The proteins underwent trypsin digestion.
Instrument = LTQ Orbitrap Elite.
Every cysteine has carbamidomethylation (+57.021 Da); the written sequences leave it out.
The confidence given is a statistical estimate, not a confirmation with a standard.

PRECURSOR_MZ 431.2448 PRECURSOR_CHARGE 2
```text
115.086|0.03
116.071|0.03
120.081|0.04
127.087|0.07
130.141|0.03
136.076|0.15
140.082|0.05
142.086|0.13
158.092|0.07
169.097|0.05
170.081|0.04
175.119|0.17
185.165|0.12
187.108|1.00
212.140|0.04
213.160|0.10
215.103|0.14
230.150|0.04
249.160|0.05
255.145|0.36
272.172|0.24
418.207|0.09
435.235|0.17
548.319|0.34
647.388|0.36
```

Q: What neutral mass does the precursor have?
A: Neutral mass = 2 × (m/z − 1.00728) = 860.475 Da.

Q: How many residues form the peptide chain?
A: Peptide length = 7 residues.

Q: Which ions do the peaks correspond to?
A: 136.076 [Y immonium], 158.092 [y1-NH3], 175.119 [y1], 185.165 [int VL-CO], 187.108 [a2], 213.160 [int VL], 215.103 [b2], 255.145 [y2-NH3], 272.172 [y2], 418.207 [y3-NH3], 435.235 [y3], 548.319 [y4], 647.388 [y5]

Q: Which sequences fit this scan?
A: DVVLYPR
Match probability: 99%

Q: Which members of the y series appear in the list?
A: y1, y2, y3, y4 and y5.

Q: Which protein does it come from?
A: asparagine--tRNA ligase (MGAL_10B090850, A0A8B6FKR8), residues 313 to 319.